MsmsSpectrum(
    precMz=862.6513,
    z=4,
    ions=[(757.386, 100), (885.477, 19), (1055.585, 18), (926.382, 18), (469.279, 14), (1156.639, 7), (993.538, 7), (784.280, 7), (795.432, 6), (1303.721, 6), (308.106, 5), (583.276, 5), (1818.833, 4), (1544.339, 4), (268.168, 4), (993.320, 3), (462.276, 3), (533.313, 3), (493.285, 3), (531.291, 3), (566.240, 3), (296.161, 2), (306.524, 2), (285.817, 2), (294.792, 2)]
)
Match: EGSSHNWQHITDQIGM(ox)FC(cam)FTGLKPEQVER [90%]
Precursor error: -0.3 ppm; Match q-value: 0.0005; Organism: Mus musculus; Order not shown by the fragments: E1-Q8, H9-C18, G21-L22, P24-E25, Q26-R29
Assigned peaks: 308.106 -> internal FC(cam), 531.291 -> y4, 583.276 -> internal PEQVE, 757.386 -> y6, 885.477 -> y7, 926.382 -> b8, 1055.585 -> y9, 1156.639 -> y10, 1303.721 -> y11

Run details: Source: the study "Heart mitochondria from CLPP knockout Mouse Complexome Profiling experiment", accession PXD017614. Organism(s): Mus musculus. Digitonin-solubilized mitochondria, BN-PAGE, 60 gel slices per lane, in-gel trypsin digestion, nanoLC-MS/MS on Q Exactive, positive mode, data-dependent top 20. Recorded for this sample: material: heart mitochondria; extract: digitonin, BN-PAGE gel slices. Digestion was done with trypsin. MS/MS acquired on Q Exactive. Processing: isotope clusters collapsed and converted to charge 1; other peaks left as measured.